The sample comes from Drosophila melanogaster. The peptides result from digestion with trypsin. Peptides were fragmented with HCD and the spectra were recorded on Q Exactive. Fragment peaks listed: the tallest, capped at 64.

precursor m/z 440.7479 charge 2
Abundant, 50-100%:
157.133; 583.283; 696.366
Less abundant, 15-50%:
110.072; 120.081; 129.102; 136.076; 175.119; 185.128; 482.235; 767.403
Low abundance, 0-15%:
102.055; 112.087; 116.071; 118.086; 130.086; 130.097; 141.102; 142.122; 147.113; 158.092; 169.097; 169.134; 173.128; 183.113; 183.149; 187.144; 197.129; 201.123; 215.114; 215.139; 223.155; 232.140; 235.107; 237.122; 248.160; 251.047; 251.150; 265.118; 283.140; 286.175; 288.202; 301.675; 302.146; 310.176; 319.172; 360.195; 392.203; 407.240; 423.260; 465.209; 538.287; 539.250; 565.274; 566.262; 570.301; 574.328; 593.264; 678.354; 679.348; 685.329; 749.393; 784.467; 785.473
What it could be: {"LAITYSGR": "confident"}
Modified residues: none | Theoretical neutral mass: 879.4814 Da | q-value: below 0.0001 | From protein: 26S proteasome non-ATPase regulatory subunit 11 (Rpn6, Q7KLV9) | Observed mass: 879.481 Da | Order taken from the database: none
Peak assignments: 112.087 (immonium R-NH3), 136.076 (immonium Y), 157.133 (a2), 158.092 (y1-NH3), 175.119 (y1), 185.128 (b2), 187.144 (IT-CO internal), 197.129 (IT-H2O internal), 215.114 (y2-NH3), 215.139 (IT internal), 232.140 (y2), 237.122 (TY-CO internal), 265.118 (TY internal), 283.140 (y5-H2O++), 286.175 (AIT internal), 302.146 (y3-NH3), 319.172 (y3), 465.209 (y4-NH3), 482.235 (y4), 565.274 (y5-H2O), 566.262 (y5-NH3), 583.283 (y5), 678.354 (y6-H2O), 696.366 (y6), 749.393 (y7-H2O), 767.403 (y7)